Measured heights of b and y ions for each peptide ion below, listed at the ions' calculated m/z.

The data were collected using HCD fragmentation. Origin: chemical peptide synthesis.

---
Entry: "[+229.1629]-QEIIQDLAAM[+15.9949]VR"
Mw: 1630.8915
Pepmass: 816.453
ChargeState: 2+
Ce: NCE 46
peaks:
- [175.1190, 53, "y1+"]
- [274.1874, 23, "y2+"]
- [358.2288, 52, "b1+"]
- [487.2714, 100, "b2+"]
- [600.3555, 72, "b3+"]
- [713.4395, 39, "b4+"]
- [841.4981, 11, "b5+"]
- [956.5250, 55, "b6+"]
- [1069.6091, 7, "b7+"]
- [1140.6462, 4, "b8+"]
- [1211.6833, 3, "b9+"]

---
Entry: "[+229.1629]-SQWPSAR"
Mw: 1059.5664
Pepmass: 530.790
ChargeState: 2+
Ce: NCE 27
peaks:
- [175.1190, 100, "y1+"]
- [246.1561, 6, "y2+"]
- [317.2022, 26, "b1+"]
- [430.2408, 38, "y4+"]
- [445.2608, 40, "b2+"]
- [616.3202, 12, "y5+"]
- [631.3401, 91, "b3+"]
- [744.3787, 17, "y6+"]
- [815.4249, 27, "b5+"]
- [886.4620, 50, "b6+"]

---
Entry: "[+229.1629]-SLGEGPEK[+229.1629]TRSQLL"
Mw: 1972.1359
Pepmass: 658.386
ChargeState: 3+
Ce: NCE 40
peaks:
- [132.1019, 24, "y1+"]
- [245.1860, 18, "y2+"]
- [317.2022, 90, "b1+"]
- [359.2163, 9, "y6++"]
- [430.2863, 42, "b2+"]
- [487.3078, 67, "b3+"]
- [537.8453, 29, "y7++"]
- [616.3503, 100, "b4+"]
- [628.8661, 49, "b8++"]
- [650.8929, 18, "y9++"]
- [673.3718, 70, "b5+"]
- [679.3900, 81, "b9++"]
- [717.4254, 16, "y6+"]
- [743.9250, 8, "y11++"]
- [772.4357, 48, "y12++"]
- [800.9566, 13, "b11++"]
- [828.9777, 30, "y13++"]
- [1357.8000, 9, "y10+"]

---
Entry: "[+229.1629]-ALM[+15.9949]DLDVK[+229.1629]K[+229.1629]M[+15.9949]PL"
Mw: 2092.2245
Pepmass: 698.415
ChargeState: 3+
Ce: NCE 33
peaks:
- [229.1547, 9, "y2+"]
- [301.2073, 14, "b1+"]
- [376.1901, 5, "y3+"]
- [414.2914, 11, "b2+"]
- [545.8566, 7, "y5++"]
- [561.3268, 2, "b3+"]
- [595.3907, 100, "y6++"]
- [652.9042, 7, "y7++"]
- [676.3537, 34, "b4+"]
- [680.8992, 11, "b8++"]
- [709.4463, 55, "y8++"]
- [733.4479, 2, "y4+"]
- [766.9598, 5, "y9++"]
- [840.4775, 25, "y10++"]
- [859.5281, 5, "b9++"]
- [897.0195, 5, "y11++"]
- [904.4647, 20, "b6+"]
- [933.0458, 7, "b10++"]

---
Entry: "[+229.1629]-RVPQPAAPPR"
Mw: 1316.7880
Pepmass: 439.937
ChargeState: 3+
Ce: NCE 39
peaks:
- [175.1190, 15, "y1+"]
- [185.1159, 1, "y3++"]
- [193.6393, 9, "b1++"]
- [243.1735, 2, "b2++"]
- [272.1717, 3, "y2+"]
- [291.6999, 6, "b3++"]
- [304.6794, 7, "y6++"]
- [355.7292, 20, "b4++"]
- [369.2245, 16, "y3+"]
- [386.2713, 4, "b1+"]
- [404.2556, 10, "b5++"]
- [439.7741, 33, "b6++"]
- [440.2616, 100, "y4+"]
- [475.2927, 58, "b7++"]
- [485.3397, 1, "b2+"]
- [511.2987, 16, "y5+"]
- [523.8190, 4, "b8++"]
- [572.3455, 2, "b9++"]
- [608.3515, 43, "y6+"]
- [710.4510, 4, "b4+"]
- [736.4100, 1, "y7+"]
- [833.4628, 6, "y8+"]
- [878.5410, 1, "b6+"]
- [932.5312, 1, "y9+"]
- [949.5781, 2, "b7+"]

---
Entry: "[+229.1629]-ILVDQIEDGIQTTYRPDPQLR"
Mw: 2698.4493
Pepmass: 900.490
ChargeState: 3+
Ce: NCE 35
peaks:
- [175.1190, 10, "y1+"]
- [288.2030, 1, "y2+"]
- [343.2543, 15, "b1+"]
- [456.3383, 12, "b2+"]
- [513.3143, 100, "y4+"]
- [555.4067, 8, "b3+"]
- [670.4337, 15, "b4+"]
- [725.3940, 5, "y6+"]
- [772.9126, 15, "y13++"]
- [798.4922, 11, "b5+"]
- [830.4261, 3, "y14++"]
- [911.5764, 5, "b6+"]
- [951.4894, 2, "y16++"]
- [988.0385, 2, "b15++"]
- [1015.5187, 6, "y17++"]
- [1040.6189, 3, "b7+"]
- [1073.0322, 3, "y18++"]
- [1094.0784, 37, "b17++"]
- [1122.5664, 2, "y19++"]
- [1155.6459, 8, "b8+"]
- [1179.1084, 5, "y20++"]
- [1212.6674, 5, "b9+"]
- [1263.1760, 2, "b20++"]
- [1325.7513, 2, "b10+"]
- [1544.8180, 1, "y13+"]

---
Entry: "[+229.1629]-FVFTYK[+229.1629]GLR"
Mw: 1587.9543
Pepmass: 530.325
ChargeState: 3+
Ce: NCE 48
peaks:
- [175.1190, 96, "y1+"]
- [288.2030, 6, "y2+"]
- [345.2245, 18, "y3+"]
- [351.7448, 2, "y4++"]
- [377.2386, 100, "b1+"]
- [433.2765, 4, "y5++"]
- [476.3070, 78, "b2+"]
- [483.8003, 4, "y6++"]
- [557.3345, 7, "y7++"]
- [606.8687, 7, "y8++"]
- [622.8758, 9, "b6++"]
- [623.3754, 37, "b3+"]
- [651.3865, 8, "b7++"]
- [702.4824, 2, "y4+"]
- [724.4232, 19, "b4+"]
- [865.5457, 3, "y5+"]
- [887.4865, 4, "b5+"]
- [966.5934, 6, "y6+"]
- [1113.6617, 8, "y7+"]
- [1212.7302, 4, "y8+"]

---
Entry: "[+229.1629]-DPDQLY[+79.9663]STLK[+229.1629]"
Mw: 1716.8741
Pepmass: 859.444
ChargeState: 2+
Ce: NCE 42
peaks:
- [345.1971, 100, "b1+"]
- [376.2757, 43, "y1+"]
- [442.2499, 3, "b2+"]
- [489.3598, 15, "y2+"]
- [557.2769, 45, "b3+"]
- [590.4075, 9, "y3+"]
- [677.4395, 14, "y4+"]
- [685.3354, 17, "b4+"]
- [798.4195, 8, "b5+"]
- [920.4692, 5, "y5+"]
- [1033.5532, 2, "y6+"]
- [1041.4492, 2, "b6+"]
- [1373.6915, 3, "y9+"]

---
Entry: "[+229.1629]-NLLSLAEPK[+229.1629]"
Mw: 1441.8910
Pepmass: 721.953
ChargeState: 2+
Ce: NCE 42
peaks:
- [344.2131, 65, "b1+"]
- [376.2757, 15, "y1+"]
- [457.2972, 43, "b2+"]
- [473.3285, 100, "y2+"]
- [570.3813, 24, "b3+"]
- [602.3711, 6, "y3+"]
- [657.4133, 23, "b4+"]
- [673.4082, 9, "y4+"]
- [770.4974, 10, "b5+"]
- [786.4922, 3, "y5+"]
- [841.5345, 12, "b6+"]
- [873.5243, 6, "y6+"]
- [970.5771, 8, "b7+"]
- [986.6083, 3, "y7+"]

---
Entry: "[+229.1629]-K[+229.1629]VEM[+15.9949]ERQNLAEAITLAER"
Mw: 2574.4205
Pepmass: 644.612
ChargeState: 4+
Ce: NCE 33
peaks:
- [175.1190, 83, "y1+"]
- [294.2177, 33, "b1++"]
- [375.1987, 33, "y3+"]
- [408.2732, 17, "b3++"]
- [488.2827, 33, "y4+"]
- [534.9728, 17, "b9+++"]
- [558.6518, 17, "b10+++"]
- [589.3304, 100, "y5+"]
- [601.6660, 67, "b11+++"]
- [624.3627, 50, "b6++"]
- [625.3450, 83, "b12+++"]
- [663.0397, 17, "b13+++"]
- [696.7223, 17, "b14+++"]
- [702.4145, 33, "y6+"]
- [773.4516, 33, "y7+"]
- [807.4339, 33, "y14++"]
- [902.4942, 33, "y8+"]
- [937.5139, 17, "b12++"]

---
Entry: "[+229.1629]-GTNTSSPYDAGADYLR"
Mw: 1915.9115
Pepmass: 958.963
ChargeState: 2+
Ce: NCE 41
peaks:
- [175.1190, 85, "y1+"]
- [287.1917, 28, "b1+"]
- [288.2030, 12, "y2+"]
- [388.2393, 18, "b2+"]
- [451.2664, 100, "y3+"]
- [502.2823, 31, "b3+"]
- [566.2933, 5, "y4+"]
- [603.3300, 23, "b4+"]
- [637.3304, 2, "y5+"]
- [690.3620, 23, "b5+"]
- [694.3519, 6, "y6+"]
- [765.3890, 76, "y7+"]
- [777.3940, 34, "b6+"]
- [880.4159, 4, "y8+"]
- [1037.5101, 4, "b8+"]
- [1043.4792, 3, "y9+"]
- [1140.5320, 8, "y10+"]
- [1152.5371, 11, "b9+"]
- [1223.5742, 2, "b10+"]
- [1227.5641, 3, "y11+"]
- [1314.5961, 4, "y12+"]
- [1415.6438, 1, "y13+"]
- [1466.6597, 2, "b13+"]
- [1742.8071, 1, "b15+"]